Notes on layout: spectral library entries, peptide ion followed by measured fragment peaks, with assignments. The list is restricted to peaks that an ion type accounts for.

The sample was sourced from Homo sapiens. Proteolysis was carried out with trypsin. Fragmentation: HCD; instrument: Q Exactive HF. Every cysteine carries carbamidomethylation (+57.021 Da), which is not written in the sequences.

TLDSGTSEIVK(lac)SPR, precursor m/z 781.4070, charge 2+
330.1672	48	b3+
359.2029	100	y3+
559.3191	55	y4+
658.3947	79	y5+
771.4799	37	y6+
900.5111	87	y7+
987.5482	67	y8+
1088.5941	42	y9+
1347.6650	56	y12+
Estimated confidence: highly likely